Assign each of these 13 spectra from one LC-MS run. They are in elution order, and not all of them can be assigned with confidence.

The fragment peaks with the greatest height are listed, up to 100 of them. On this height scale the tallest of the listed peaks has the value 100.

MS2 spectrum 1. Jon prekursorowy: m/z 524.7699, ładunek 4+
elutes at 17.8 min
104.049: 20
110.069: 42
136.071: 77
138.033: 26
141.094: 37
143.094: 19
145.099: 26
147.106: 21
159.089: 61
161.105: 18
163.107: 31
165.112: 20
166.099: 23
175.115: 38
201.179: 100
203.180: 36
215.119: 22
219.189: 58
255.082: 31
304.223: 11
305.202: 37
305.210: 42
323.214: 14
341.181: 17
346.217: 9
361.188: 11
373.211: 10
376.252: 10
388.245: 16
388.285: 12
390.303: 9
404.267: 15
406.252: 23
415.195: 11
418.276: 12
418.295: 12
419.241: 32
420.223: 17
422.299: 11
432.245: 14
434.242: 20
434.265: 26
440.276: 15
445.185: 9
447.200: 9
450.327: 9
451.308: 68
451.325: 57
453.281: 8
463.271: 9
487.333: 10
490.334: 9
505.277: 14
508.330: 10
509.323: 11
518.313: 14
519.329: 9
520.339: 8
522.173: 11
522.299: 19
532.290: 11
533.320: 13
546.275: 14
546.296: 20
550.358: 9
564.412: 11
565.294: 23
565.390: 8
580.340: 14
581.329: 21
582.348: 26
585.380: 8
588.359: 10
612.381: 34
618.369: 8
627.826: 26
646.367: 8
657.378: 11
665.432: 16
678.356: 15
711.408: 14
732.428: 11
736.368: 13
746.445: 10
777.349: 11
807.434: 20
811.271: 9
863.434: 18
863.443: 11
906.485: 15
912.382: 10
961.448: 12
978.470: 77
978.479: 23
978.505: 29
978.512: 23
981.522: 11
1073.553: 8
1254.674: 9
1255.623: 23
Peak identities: 451.325: y1 +K(+304.21), 582.348: y2 +M, 711.408: y3 +E, 406.252: b1 +(+304.21)-T, 863.443: b5, 978.479: b6 +D, 546.275: b7 2+ +L, 627.826: b8 2+ +Y, 961.448: b6-NH3, 1073.553: b7-H2O, 305.210: tag ion
Suggested sequence: (+304.21)-TREGN(+0.98)DLYMEMK(+304.21)
Match confidence: 0.70
Measured neutral mass: 2095.050 Da

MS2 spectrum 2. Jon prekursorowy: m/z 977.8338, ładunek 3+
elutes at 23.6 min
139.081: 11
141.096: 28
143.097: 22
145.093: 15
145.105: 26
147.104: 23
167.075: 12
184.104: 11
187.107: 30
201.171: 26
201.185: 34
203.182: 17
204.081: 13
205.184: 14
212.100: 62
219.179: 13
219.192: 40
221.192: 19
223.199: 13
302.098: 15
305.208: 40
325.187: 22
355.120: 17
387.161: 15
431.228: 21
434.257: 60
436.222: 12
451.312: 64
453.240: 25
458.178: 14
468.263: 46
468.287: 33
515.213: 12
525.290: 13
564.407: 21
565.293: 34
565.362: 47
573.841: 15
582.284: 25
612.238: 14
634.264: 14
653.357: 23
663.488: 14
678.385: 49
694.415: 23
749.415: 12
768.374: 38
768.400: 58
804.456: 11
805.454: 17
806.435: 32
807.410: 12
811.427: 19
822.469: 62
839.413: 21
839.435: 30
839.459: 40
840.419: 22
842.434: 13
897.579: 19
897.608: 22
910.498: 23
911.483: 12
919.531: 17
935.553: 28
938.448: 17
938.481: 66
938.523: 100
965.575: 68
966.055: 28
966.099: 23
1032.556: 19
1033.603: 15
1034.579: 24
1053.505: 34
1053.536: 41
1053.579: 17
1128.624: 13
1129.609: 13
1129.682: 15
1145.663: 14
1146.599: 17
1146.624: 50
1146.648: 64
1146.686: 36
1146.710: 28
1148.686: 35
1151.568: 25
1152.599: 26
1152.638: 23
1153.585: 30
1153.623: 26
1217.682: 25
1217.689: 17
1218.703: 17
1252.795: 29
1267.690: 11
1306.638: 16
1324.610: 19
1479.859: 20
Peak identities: 451.312: y1 +K(+304.21), 565.362: y2 +N, 694.415: y3 +E, 822.469: y4 +Q, 935.553: y5 +I, 1146.648: y7 +PN, 1217.682: y8 +A, 525.290: b2 +(+304.21)-YG, 653.357: b3 +Q, 768.374: b4 +D, 839.413: b5 +A, 938.481: b6 +V, 1053.505: b7 +N(+0.98), 1152.599: b8 +V, 1324.610: b10 +GD, 804.456: y4-H2O, 1032.556: y6-NH3, 1128.624: y7-H2O, 1129.609: y7-NH3, 1306.638: b10-H2O, 811.427: a5, 910.498: a6, 302.098: internal GDE, 325.187: internal PNI, 840.419: b5 13C
Suggested sequence: (+304.21)-YGQDAVN(+0.98)VGDEGGFAPNIQENK(+304.21)
Match confidence: 0.95
Measured neutral mass: 2930.480 Da

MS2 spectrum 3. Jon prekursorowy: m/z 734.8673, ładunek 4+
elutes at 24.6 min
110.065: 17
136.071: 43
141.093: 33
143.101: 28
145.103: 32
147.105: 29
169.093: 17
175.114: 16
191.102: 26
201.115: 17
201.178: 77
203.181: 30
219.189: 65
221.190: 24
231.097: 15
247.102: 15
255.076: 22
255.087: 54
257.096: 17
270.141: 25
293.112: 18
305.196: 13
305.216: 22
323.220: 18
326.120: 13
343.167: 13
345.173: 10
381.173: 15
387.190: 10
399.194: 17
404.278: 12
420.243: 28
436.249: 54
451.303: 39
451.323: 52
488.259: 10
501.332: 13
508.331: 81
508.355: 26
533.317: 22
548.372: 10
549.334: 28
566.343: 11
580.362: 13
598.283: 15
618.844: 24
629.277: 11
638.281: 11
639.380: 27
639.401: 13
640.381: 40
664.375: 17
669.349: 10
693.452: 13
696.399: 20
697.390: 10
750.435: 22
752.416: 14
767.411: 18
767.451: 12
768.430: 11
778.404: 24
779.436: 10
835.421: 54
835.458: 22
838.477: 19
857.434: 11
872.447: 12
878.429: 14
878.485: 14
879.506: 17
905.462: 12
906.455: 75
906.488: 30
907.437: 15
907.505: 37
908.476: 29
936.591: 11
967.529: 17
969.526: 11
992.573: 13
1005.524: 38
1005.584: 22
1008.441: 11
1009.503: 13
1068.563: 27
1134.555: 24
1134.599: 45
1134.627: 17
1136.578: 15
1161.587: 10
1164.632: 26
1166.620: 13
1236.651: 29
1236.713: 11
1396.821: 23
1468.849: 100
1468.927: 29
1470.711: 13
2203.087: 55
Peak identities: 451.323: y1 +K(+304.21), 508.331: y2 +G, 639.380: y3 +M, 767.451: y4 +Q, 838.477: y5 +A, 967.529: y6 +E, 1068.563: y7 +T, 1236.651: y9 +PA, 618.844: y9 2+, 669.349: y10 2+ +T, 436.249: b1 +(+304.21)-M, 549.334: b2 +L, 778.404: b4 +ND, 835.421: b5 +G, 906.455: b6 +A, 1005.524: b7 +V, 1134.555: b8 +E, 598.283: internal PATEAQ, 640.381: y3 13C
Suggested sequence: (+304.21)-MLNDGAVEYEDGTPATEAQMGK(+304.21) via the M+1 peak
Match confidence: 0.99
Measured neutral mass: 2935.440 Da (M+1 peak)

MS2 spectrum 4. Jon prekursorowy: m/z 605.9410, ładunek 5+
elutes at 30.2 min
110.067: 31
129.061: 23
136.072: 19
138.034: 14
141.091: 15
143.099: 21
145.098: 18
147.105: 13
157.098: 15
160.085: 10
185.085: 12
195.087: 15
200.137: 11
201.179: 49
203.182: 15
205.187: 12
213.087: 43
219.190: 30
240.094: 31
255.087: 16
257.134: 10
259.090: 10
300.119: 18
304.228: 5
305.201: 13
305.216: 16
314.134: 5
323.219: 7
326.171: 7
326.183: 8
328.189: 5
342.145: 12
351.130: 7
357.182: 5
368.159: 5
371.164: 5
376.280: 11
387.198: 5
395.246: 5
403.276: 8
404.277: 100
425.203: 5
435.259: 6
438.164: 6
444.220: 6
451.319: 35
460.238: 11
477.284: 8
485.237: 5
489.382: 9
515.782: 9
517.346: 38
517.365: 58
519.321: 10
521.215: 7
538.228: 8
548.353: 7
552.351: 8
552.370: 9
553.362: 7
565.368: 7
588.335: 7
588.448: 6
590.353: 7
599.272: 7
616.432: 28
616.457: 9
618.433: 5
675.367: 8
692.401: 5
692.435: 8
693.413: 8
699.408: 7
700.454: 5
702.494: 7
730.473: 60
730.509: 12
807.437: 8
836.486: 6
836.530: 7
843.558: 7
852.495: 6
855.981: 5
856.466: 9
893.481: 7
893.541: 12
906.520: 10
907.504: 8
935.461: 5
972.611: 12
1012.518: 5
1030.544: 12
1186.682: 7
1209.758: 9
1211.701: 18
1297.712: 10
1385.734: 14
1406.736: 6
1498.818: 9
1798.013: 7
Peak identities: 451.319: y1 +K(+304.21), 552.370: y2 +T, 699.408: y3 +M(+15.99), 893.481: y5 +GH, 1030.544: y6 +H, 515.782: y6 2+, 1385.734: y10, 1498.818: y11 +I, 807.437: y12 2+ +D, 404.277: b1 +(+304.21)-V, 517.365: b2 +L, 616.432: b3 +V, 730.473: b4 +N, 843.558: b5 +I, 972.611: b6 +E, 1012.518: y6-H2O, 1211.701: b8-NH3, 376.280: a1, 588.448: a3, 300.119: internal SPD, 326.171: internal PDI, 485.237: internal NIEQ, 305.216: tag ion
Suggested sequence: (+304.21)-VLVNIEQQSPDIAQGVHGHM(+15.99)TK(+304.21)
Match confidence: 0.65
Lower-ranked matches: (+304.21)-VLVNIEQQSPDIAQGVHGHFTK(+304.21), 0.05
Measured neutral mass: 3024.669 Da

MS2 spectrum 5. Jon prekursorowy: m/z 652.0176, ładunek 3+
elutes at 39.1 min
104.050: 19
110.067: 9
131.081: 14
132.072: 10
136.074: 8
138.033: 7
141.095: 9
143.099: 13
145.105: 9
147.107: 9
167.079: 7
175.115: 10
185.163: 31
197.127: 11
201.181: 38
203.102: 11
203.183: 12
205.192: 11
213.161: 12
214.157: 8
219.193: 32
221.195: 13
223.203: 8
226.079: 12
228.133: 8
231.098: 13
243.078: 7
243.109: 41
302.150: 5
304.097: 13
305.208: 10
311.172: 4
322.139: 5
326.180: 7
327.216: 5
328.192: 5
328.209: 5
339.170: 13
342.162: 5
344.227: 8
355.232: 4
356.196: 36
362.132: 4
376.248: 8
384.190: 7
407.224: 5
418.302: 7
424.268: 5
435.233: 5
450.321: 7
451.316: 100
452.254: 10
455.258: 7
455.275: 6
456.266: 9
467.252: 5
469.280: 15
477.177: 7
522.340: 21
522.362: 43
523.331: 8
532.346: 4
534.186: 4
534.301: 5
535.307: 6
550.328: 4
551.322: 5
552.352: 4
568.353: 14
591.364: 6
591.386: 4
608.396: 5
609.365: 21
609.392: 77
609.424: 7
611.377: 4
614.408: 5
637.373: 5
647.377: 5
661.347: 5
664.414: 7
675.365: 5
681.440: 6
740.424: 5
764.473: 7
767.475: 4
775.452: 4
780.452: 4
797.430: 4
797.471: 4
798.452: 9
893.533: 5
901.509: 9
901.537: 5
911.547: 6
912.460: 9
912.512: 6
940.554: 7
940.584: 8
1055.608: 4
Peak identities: 451.316: y1 +K(+304.21), 522.362: y2 +A, 609.392: y3 +S, 740.424: y4 +M, 912.460: y6 +DG, 213.161: b2 +VL, 455.258: b4 +NQ, 568.353: b5 +L, 681.440: b6 +L, 591.386: y3-H2O, 550.328: b5-H2O, 551.322: b5-NH3, 664.414: b6-NH3, 764.473: b7-H2O, 185.163: a2, 304.097: internal MDG, 356.196: internal LNQ, 469.280: internal LNQL, 104.050: imm M
Suggested sequence: VLNQLLTEMDGMSAK(+304.21)
Match confidence: 0.99
Measured neutral mass: 1953.031 Da

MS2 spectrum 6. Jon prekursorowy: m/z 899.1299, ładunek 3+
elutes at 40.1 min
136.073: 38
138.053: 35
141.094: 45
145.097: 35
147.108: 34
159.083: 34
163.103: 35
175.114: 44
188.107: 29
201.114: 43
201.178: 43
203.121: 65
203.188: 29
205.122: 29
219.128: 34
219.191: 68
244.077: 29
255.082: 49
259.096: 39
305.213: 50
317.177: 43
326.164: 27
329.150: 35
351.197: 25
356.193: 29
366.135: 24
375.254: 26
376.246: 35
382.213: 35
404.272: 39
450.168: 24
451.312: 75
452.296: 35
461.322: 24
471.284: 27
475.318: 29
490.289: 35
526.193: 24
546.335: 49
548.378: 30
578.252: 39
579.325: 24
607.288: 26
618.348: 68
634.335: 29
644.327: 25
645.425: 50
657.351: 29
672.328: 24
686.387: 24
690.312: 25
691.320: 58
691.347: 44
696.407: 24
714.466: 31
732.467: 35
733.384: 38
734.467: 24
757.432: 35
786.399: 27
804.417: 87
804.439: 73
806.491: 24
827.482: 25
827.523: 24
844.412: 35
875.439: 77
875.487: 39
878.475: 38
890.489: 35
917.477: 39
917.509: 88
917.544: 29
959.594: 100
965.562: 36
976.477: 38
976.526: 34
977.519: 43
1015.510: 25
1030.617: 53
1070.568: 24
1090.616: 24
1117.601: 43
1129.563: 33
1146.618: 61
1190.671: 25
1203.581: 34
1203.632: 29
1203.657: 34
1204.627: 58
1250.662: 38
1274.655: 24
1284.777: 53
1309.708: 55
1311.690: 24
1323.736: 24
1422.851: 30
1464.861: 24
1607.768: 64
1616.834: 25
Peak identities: 450.168: y3 +C(+57.02)DR, 691.320: y5 +LQ, 875.439: y7 +AI, 976.477: y8 +T, 1203.632: y11 +GGL, 1274.655: y12 +A, 490.289: b2 +(+304.21)-NA, 618.348: b3 +Q, 733.384: b4 +N(+0.98), 804.417: b5 +A, 917.509: b6 +I, 1117.601: b8 +LS, 1129.563: y10-NH3, 672.328: y13-H2O 2+, 786.399: b5-H2O, 305.213: tag ion
Suggested sequence: (+304.21)-NAQN(+0.98)AILSGC(+57.02)SAGGLTAILQC(+57.02)DR
Match confidence: 0.98
Measured neutral mass: 2694.368 Da

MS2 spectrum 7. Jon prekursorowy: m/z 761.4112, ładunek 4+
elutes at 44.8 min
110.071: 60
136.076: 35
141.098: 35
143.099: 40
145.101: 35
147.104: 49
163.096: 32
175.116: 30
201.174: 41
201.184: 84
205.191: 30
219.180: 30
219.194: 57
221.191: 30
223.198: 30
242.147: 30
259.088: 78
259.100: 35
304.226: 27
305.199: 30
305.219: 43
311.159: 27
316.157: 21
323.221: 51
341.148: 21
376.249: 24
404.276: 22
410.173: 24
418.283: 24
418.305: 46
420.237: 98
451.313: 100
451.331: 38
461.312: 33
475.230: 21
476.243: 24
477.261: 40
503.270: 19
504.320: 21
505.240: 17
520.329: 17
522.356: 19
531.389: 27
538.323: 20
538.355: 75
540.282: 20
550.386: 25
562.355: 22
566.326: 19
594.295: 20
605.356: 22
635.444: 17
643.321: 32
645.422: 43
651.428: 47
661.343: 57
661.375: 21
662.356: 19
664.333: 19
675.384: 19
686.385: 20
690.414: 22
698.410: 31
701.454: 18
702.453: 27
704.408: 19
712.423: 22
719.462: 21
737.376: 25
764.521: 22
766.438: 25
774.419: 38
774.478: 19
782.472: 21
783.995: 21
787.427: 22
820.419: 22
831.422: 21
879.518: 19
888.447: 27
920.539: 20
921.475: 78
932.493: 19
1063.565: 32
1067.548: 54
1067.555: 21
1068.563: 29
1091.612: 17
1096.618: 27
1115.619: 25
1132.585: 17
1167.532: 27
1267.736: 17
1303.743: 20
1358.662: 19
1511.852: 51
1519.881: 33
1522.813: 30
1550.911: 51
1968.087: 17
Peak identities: 451.313: y1 +K(+304.21), 538.355: y2 +S, 651.428: y3 +L, 764.521: y4 +I, 1511.852: y10, 1968.087: y15, 420.237: b1 +(+304.21)-N(+0.98), 477.261: b2 +G, 661.343: b4 +PS, 774.419: b5 +L, 921.475: b6 +M(+15.99), 520.329: y2-H2O, 1068.563: b9-CH4SO, 505.240: internal YNNI, 540.282: internal PGGSLQ, 136.076: imm Y
Suggested sequence: (+304.21)-N(+0.98)GPSLM(+15.99)PGGSLQAYNNIQDILSK(+304.21)
Match confidence: 0.85
Lower-ranked matches: (+304.21)-N(+0.98)GPSLMP(+15.99)GGSLQAYNNIQDILSK(+304.21), 0.10
Positional isomers that this scan does not fully resolve.
Measured neutral mass: 3041.616 Da

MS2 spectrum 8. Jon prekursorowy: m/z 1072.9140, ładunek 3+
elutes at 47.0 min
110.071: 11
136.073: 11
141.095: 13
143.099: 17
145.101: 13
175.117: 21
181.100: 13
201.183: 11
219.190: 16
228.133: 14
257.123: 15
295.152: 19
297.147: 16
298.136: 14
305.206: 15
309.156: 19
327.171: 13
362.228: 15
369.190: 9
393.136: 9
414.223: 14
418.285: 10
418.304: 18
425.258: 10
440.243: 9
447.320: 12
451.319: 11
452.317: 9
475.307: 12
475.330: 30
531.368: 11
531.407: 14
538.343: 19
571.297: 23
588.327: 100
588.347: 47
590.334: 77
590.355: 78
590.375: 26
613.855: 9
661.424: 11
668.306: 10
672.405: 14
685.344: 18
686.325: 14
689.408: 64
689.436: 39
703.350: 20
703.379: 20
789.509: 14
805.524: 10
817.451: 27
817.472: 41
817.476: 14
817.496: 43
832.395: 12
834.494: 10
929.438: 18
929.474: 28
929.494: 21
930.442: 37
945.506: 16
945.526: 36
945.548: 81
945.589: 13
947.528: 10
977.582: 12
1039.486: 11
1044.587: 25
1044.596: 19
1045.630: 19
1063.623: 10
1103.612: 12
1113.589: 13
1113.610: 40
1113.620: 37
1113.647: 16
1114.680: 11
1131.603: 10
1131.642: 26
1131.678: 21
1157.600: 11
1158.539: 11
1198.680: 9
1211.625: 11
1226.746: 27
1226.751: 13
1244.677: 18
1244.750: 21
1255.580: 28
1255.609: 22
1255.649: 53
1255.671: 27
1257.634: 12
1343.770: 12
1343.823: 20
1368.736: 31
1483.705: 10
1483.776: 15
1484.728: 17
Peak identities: 175.117: y1 +R, 425.258: y3 +LH, 588.327: y4 +Y, 703.350: y5 +N(+0.98), 832.395: y6 +E, 929.438: y7 +P, 1158.539: y9 +TQ, 1255.609: y10 +P, 1483.705: y12 +DL, 362.228: b1 +(+304.21)-G, 590.355: b3 +ID, 689.408: b4 +V, 817.472: b5 +Q, 945.526: b6 +Q, 1044.596: b7 +V, 1131.642: b8 +S, 1343.770: b10 +LV, 295.152: y2-NH3, 571.297: y4-NH3, 686.325: y5-NH3, 1039.486: y8-H2O, 1255.649: y21-H2O 2+, 1113.620: b8-H2O, 447.320: a2, 393.136: internal NYD, 110.071: imm H, 136.073: imm Y
Suggested sequence: (+304.21)-GIDVQQVSLVINYDLPTQPEN(+0.98)YLHR
Match confidence: 0.99
Measured neutral mass: 3215.720 Da

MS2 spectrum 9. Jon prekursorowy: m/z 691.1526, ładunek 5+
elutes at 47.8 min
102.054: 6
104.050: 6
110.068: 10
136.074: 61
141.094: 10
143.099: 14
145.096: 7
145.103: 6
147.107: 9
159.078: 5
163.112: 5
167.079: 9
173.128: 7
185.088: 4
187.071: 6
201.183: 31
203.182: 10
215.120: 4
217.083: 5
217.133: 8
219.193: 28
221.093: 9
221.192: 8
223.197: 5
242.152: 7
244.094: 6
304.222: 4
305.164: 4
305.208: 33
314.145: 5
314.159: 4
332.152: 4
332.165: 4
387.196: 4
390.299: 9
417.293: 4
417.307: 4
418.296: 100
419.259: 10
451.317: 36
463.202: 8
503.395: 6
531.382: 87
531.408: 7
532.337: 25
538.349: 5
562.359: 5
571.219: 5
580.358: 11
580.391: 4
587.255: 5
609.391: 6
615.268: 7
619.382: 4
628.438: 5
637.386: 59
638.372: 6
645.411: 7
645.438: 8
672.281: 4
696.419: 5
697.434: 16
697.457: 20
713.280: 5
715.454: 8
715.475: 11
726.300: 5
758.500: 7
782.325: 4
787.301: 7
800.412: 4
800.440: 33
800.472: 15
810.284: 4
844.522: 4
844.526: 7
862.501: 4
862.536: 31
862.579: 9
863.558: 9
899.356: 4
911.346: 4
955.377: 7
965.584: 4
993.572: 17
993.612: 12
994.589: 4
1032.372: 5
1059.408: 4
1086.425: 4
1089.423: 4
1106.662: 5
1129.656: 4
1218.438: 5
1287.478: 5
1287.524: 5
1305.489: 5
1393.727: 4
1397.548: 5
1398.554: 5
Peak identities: 451.317: y1 +K(+304.21), 580.358: y2 +E, 637.386: y3 +G, 800.440: y4 +Y, 418.296: b1 +(+304.21)-I, 531.382: b2 +I, 628.438: b3 +P, 715.475: b4 +S, 862.536: b5 +F, 993.572: b6 +M, 1106.662: b7 +I, 562.359: y2-H2O, 619.382: y3-H2O, 697.457: b4-H2O, 844.522: b5-H2O, 390.299: a1, 503.395: a2, 965.584: a6, 159.078: internal GE-CO, 187.071: internal GE, 217.083: internal ES, 221.093: internal YG, 242.152: internal IQ, 244.094: internal GGE, 463.202: internal PSFM, 102.054: imm E, 104.050: imm M, 110.068: imm H, 136.074: imm Y
Suggested sequence: (+304.21)-IIPSFMIQGGDFTHGN(+0.98)GMGGESIYGEK(+304.21)
Match confidence: 0.65
Lower-ranked matches: (+304.21)-IIPSFMIQGGDFTHGNGMGGESIYGEK(+304.21) via the M+1 peak, 0.20
A deamidated peptide is hard to tell from a heavier isotope of the unmodified one.
Protein match: Peptidyl-prolyl cis-trans isomerase (Ahy_A01g004413, A0A445EW07); Protein positions: 91-117; Measured neutral mass: 3450.727 Da

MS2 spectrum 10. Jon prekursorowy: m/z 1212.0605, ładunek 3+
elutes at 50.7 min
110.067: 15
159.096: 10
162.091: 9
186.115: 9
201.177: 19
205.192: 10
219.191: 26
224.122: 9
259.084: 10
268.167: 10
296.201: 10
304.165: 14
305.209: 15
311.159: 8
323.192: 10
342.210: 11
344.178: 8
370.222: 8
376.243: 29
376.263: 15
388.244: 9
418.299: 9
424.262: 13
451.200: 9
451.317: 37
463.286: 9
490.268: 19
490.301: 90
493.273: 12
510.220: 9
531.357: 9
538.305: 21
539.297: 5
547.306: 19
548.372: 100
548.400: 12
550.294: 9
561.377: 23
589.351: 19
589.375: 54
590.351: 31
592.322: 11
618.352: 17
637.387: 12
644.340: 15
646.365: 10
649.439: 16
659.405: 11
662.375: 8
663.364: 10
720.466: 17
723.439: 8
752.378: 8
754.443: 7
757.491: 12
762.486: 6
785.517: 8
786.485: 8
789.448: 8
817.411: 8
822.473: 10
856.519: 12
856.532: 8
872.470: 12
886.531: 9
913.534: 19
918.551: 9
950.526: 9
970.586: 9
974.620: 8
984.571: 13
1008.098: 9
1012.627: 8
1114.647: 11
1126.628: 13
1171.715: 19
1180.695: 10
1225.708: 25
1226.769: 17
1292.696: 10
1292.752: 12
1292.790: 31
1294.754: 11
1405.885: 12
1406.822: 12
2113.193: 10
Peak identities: 451.317: y1 +K(+304.21), 548.372: y2 +P, 720.466: y4 +AT, 1292.752: y9, 376.243: b1 +(+304.21)-A, 490.301: b2 +N, 589.351: b3 +V, 856.519: b6 +PVA, 913.534: b7 +G, 1012.627: b8 +V, 1225.708: b10 +NV, 950.526: b18 2+, 886.531: y14-H2O 2+, 561.377: a3, 268.167: internal PVA, 644.340: internal PLFSQA, 590.351: b3 13C
Suggested sequence: (+304.21)-ANVPVAGVNVPVVGGHAGITILPLFSQATPK(+304.21) via the M+2 peak
Match confidence: 0.85
Protein match: Malate dehydrogenase (Ahy_A03g014799, A0A445DYK2); Protein positions: 194-224; Measured neutral mass: 3633.160 Da (M+2 peak)

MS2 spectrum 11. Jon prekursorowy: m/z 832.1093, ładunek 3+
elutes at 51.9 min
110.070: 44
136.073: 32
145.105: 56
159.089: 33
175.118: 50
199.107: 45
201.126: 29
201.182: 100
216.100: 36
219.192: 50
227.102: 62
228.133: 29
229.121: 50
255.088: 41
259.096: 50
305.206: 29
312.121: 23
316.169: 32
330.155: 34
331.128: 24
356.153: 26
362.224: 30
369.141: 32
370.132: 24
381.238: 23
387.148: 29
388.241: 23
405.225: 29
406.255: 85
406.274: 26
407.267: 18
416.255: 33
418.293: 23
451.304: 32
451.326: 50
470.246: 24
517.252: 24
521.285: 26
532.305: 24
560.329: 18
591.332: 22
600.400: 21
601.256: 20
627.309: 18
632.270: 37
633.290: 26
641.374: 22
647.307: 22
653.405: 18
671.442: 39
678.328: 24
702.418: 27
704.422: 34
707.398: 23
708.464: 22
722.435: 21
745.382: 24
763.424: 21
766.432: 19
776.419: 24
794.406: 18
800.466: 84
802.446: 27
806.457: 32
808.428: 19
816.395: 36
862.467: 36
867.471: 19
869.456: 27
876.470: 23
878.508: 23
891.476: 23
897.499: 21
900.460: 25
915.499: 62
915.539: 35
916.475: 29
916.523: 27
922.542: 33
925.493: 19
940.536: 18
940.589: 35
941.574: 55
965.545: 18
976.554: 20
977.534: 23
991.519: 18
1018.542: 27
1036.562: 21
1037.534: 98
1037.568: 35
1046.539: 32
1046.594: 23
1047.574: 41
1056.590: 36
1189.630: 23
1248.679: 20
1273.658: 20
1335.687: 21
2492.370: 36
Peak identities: 175.118: y1 +R, 416.255: y4 +LAG, 800.466: y8, 915.499: y9 +N(+0.98), 1046.539: y10 +M, 1273.658: y12 +NL, 406.255: b1 +(+304.21)-T, 560.329: b3 +PG, 707.398: b4 +F, 1037.534: b8, 1335.687: b11 +LAN, 776.419: b5-H2O
Suggested sequence: (+304.21)-TPGFSGADLANLMN(+0.98)EAAILAGR
Match confidence: 0.99
Measured neutral mass: 2493.306 Da

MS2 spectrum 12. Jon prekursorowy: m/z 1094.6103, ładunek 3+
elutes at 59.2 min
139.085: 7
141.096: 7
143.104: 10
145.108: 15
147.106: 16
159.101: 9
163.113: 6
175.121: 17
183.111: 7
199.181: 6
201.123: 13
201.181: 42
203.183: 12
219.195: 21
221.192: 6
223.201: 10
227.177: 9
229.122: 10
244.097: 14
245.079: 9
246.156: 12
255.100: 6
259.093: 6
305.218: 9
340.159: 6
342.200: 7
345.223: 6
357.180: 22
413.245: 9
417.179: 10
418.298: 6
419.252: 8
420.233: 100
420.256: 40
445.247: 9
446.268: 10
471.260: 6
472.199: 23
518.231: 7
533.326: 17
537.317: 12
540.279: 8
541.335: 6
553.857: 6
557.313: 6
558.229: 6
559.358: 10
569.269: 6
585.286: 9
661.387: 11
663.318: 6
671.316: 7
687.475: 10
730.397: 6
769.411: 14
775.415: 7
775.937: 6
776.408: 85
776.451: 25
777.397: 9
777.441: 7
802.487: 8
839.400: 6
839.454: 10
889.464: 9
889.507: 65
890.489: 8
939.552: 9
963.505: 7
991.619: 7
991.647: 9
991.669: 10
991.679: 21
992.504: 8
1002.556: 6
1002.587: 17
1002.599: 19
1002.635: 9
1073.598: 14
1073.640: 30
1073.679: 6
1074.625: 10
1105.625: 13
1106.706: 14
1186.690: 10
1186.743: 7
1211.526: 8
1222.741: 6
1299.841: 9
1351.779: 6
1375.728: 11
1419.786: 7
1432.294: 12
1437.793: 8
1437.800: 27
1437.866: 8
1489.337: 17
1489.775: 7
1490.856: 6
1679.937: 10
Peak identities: 175.121: y1 +R, 246.156: y2 +A, 345.223: y3 +V, 446.268: y4 +T, 559.358: y5 +L, 991.647: y6 +K(+304.21), 1437.793: y10, 775.937: y11 2+ +L, 1679.937: y12 +E, 963.505: y14 2+ +MD, 420.233: b1 +(+304.21)-N(+0.98), 533.326: b2 +L, 661.387: b3 +Q, 776.408: b4 +D, 889.507: b5 +I, 1002.587: b6 +I, 1073.598: b7 +A, 1186.690: b8 +I, 1419.786: y10-H2O, 889.464: y13-NH3 2+, 342.200: internal DII, 357.180: internal LQD, 417.179: internal LGMD, 776.451: internal DDK(+304.21)L
Suggested sequence: (+304.21)-N(+0.98)LQDIIAILGMDELSEDDK(+304.21)LTVAR
Match confidence: 0.99
Measured neutral mass: 3280.809 Da

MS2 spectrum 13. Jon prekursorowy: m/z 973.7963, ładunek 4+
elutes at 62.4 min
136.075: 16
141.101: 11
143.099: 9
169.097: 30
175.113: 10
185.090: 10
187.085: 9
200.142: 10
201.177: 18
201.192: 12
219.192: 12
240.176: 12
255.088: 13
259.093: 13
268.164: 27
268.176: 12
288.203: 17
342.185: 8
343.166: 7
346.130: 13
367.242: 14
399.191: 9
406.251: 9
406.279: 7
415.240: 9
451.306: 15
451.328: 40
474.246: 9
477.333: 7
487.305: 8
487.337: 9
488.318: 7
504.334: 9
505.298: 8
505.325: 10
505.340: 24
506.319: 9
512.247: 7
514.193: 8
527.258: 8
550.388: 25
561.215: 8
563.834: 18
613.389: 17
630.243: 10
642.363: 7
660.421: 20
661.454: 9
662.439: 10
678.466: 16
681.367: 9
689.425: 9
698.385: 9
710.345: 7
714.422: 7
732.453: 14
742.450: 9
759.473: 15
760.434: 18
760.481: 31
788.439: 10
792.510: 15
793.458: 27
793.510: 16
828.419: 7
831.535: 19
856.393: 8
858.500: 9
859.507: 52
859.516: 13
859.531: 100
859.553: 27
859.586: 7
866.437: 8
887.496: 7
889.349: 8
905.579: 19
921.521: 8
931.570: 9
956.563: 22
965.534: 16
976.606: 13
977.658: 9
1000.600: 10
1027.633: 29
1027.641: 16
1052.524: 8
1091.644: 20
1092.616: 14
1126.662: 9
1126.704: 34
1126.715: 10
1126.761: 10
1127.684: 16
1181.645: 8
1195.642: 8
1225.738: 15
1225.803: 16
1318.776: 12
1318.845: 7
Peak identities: 550.388: y2 +VK(+304.21), 905.579: y5 +INQ, 976.606: y6 +A, 1091.644: y7 +N(+0.98), 1318.776: y9 +NL, 505.325: b2 +(+304.21)-TV, 689.425: b4 +PS, 859.516: b6 +AV, 956.563: b7 +P, 1126.662: b9 +AV, 1225.738: b10 +V, 793.458: y12-H2O 2+, 742.450: b5-H2O, 477.333: a2
Suggested sequence: (+304.21)-TVPSAVPAVVFLSGGQSEEEATLNLN(+0.98)AINQVK(+304.21)
Match confidence: 0.65
Lower-ranked matches: (+304.21)-TVPSAVPAVVFLSGGQSEEEATLNLNAINQVK(+304.21) via the M+1 peak, 0.15; (+304.21)-TVPSAVPAVVFLSGGQSEEEATLN(+0.98)LNAINQVK(+304.21), 0.05
Measured neutral mass: 3891.156 Da

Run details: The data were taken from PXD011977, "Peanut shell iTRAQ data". The sample analysed here came from Arachis hypogaea. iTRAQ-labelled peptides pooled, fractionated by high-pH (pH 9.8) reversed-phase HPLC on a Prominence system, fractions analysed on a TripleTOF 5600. The sample: run type: fraction series; material: shell; extract: high-pH reversed-phase peptide fraction; itraq channels: mixed treatment conditions. The protein sample was treated with trypsin for digestion. MS used: TripleTOF 5600.